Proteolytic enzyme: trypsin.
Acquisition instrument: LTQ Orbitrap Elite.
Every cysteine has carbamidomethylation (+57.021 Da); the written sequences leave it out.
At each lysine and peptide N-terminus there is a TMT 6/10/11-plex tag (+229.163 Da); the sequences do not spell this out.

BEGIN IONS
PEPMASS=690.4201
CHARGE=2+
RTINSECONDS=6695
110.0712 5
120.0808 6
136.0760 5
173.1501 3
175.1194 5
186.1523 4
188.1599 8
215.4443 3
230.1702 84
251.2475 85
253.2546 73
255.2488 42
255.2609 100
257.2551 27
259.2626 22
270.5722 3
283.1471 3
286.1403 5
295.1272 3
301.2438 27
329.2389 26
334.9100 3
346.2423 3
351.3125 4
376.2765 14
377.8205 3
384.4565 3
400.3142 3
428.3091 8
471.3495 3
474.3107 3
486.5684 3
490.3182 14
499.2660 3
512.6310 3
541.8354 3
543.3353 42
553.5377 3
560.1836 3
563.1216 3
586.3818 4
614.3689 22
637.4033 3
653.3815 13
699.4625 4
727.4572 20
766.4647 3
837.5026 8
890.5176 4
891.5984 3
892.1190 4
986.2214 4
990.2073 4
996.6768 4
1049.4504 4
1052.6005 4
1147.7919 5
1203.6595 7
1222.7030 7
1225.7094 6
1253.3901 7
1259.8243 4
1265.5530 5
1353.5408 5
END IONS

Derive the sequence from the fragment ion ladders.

Precursor m/z 690.4201, charge 2+, neutral mass 1378.826 Da.

y-ion ladder, read starting at the C-terminus, from H2O plus a proton (19.018):
y1 376.2765: +357.2587 = K(+229.16)
y2 490.3182: +114.0417 = N
y3 653.3815: +163.0633 = Y
y4 766.4647: +113.0832 = L/I
y5 837.5026: +71.0379 = A
Last y -> MH+ (whole peptide): 542.33 = a gap, left open

The b series is read from the N-terminus and starts from a proton (1.007):
b1 329.2389: +328.2316 = V with the terminal +229.16
b2 428.3091: +99.0702 = V
b3 543.3353: +115.0262 = D
b4 614.3689: +71.0336 = A
b5 727.4572: +113.0883 = L/I
b6 890.5176: +163.0604 = Y
End of the b ladder to MH+ - H2O: 471.30 = a gap that may be K(+229.16) + N (this step gives no order)

Spectrum assigned to VVDALYNK (calc. 1378.823 Da). The masses do not tell L from I, so that choice is not read from the ladders.

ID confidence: 99%
Fragment assignments: 136.0760 [immonium Y] | 230.1702 [cleaved tag] | 286.1403 [int(VDA)] | 301.2438 [a1] | 329.2389 [b1] | 376.2765 [y1] | 400.3142 [a2] | 428.3091 [b2] | 490.3182 [y2] | 543.3353 [b3] | 614.3689 [b4] | 653.3815 [y3] | 699.4625 [a5] | 727.4572 [b5] | 766.4647 [y4] | 837.5026 [y5] | 890.5176 [b6]